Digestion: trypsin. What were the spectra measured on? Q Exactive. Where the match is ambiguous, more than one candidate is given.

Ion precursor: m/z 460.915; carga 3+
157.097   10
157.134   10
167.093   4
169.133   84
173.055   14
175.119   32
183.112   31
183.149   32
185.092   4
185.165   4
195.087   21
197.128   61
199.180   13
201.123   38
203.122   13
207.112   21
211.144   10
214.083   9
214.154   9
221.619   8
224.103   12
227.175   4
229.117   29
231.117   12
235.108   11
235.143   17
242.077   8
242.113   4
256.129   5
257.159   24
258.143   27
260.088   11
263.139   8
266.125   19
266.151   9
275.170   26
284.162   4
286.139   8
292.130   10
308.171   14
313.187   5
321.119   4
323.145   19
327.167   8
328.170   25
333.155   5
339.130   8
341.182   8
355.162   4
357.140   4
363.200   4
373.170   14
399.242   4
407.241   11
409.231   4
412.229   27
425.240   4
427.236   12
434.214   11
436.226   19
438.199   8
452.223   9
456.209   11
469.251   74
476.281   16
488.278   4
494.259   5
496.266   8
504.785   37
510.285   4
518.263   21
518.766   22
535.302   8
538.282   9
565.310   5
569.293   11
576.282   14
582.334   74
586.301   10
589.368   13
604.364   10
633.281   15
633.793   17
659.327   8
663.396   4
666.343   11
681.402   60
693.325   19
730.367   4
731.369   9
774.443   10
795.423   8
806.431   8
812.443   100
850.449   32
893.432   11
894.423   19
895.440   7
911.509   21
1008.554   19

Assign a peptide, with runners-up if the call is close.
1. LDGSPVMVIGHQK - confident, 99%

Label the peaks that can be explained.
201.123: a2; 224.103: internal GSP-H2O; 229.117: b2; 242.077: internal DGS-H2O; 242.113: internal GSP; 257.159: y2-H2O; 258.143: a3; 260.088: internal DGS; 266.151: internal SPV-H2O; 275.170: y2; 284.162: internal SPV; 286.139: b3; 308.171: internal IGH; 323.145: internal GHQ; 328.170: internal PVM; 341.182: internal GSPV; 355.162: b4-H2O; 357.140: internal DGSP; 373.170: b4; 407.241: internal VIGH; 412.229: y3; 427.236: internal PVMV; 436.226: internal IGHQ; 452.223: y4-NH3; 469.251: y4; 504.785: y9++; 565.310: y5-NH3; 569.293: b6; 582.334: y5; 681.402: y6; 795.423: y7-NH3; 812.443: y7; 911.509: y8; 1008.554: y9

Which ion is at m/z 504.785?
The identity of the m/z 504.785 peak is y9++: the last 9 residues (PVMVIGHQK), charge 2+.